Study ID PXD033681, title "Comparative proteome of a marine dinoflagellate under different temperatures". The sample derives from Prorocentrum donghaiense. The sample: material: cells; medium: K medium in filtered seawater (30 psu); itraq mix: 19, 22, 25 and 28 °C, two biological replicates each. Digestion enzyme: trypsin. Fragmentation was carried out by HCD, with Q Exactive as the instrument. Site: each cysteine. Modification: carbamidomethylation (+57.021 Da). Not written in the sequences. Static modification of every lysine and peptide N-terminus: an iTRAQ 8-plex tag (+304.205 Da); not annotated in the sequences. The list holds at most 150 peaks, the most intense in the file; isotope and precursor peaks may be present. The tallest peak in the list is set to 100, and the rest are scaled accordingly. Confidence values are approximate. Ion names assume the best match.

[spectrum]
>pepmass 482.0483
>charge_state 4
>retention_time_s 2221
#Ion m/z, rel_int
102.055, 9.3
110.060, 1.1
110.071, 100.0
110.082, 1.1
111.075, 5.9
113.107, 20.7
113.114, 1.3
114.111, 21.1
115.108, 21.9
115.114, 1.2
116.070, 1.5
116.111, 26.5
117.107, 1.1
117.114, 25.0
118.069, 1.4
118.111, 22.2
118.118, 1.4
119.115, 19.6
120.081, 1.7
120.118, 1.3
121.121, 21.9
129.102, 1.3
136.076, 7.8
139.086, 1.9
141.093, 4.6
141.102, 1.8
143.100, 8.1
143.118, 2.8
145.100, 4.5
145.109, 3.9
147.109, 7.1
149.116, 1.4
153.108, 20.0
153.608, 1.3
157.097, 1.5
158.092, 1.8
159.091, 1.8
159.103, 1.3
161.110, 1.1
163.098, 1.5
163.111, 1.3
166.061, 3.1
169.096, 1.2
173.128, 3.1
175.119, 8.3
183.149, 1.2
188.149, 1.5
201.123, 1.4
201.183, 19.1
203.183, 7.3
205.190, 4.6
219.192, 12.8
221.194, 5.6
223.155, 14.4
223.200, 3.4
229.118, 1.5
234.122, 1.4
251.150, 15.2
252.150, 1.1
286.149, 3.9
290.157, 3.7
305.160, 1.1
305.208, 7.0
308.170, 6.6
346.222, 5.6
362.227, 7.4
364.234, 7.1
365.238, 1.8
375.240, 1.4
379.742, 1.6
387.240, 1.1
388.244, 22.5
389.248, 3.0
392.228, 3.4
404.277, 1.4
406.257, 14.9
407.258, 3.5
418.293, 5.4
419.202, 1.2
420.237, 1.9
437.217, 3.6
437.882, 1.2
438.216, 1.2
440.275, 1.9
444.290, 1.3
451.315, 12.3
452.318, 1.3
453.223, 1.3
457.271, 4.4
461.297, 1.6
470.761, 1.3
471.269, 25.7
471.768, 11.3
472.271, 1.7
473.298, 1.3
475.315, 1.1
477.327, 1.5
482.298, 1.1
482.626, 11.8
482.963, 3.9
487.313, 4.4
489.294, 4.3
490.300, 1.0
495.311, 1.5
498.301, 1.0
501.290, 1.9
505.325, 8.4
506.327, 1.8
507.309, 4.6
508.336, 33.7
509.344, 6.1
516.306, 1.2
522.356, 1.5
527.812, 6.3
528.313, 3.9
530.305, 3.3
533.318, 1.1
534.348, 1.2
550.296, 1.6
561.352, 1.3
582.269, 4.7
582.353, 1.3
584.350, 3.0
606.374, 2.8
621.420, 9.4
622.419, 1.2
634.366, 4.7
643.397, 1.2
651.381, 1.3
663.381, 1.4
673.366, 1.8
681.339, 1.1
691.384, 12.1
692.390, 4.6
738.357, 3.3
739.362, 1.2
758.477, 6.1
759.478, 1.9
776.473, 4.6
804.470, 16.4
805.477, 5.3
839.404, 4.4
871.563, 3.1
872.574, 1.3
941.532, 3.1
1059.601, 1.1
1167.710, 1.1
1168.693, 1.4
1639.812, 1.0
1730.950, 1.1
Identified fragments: 451.315 y_1, 508.336 y_2, 621.420 y_3, 758.477 y_4, 379.742 y_4^2+, 871.563 y_5, 561.352 y_7^2+, 507.309 y_11^3+, 406.257 b_1, 505.325 b_2, 634.366 b_3, 691.384 b_4, 804.470 b_5, 941.532 b_6, 471.269 b_6^2+, 527.812 b_7^2+, 584.350 b_8^2+, 487.313 b_2-H2O, 477.327 a_2, 606.374 a_3, 776.473 a_5, 201.123 internal VE-CO, 223.155 internal IH-CO, 229.118 internal VE, 251.150 internal IH, 308.170 internal GIH, 364.234 internal IHI, 501.290 internal HIIH, 102.055 imm(E), 110.071 imm(H), 305.208 intact tag, 113.107 reporter, 113.114 reporter, 114.111 reporter, 115.108 reporter, 115.114 reporter, 116.111 reporter, 117.107 reporter, 117.114 reporter, 118.111 reporter, 118.118 reporter, 119.115 reporter, 120.118 reporter, 121.121 reporter, 111.075 imm(H) iso1, 252.150 internal IH iso1, 365.238 internal IHI iso1, 407.258 b_1 iso1, 452.318 y_1 iso1, 471.768 b_6^2+ iso1, 472.271 b_6^2+ iso2, 506.327 b_2 iso1, 509.344 y_2 iso1, 528.313 b_7^2+ iso1, 622.419 y_3 iso1, 692.390 b_4 iso1, 759.478 y_4 iso1, 805.477 b_5 iso1, 872.574 y_5 iso1
Peptide: TVEGIHIIHLGK (confidence 0.99)
PTMs: only the fixed ones
Molecular formula: C74[13C]14H149N23[15N]2O22
Monoisotopic mass: 1924.1719 Da
Precursor error: -4.1 ppm
Share of listed intensity explained: 66%
Cleavages seen: 11 of 11
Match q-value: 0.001
From protein: 40S ribosomal protein SA (PCOR1329_LOCUS70268, A0ABN9WW93)
Location: 36-47
Observed mass: 1924.164 Da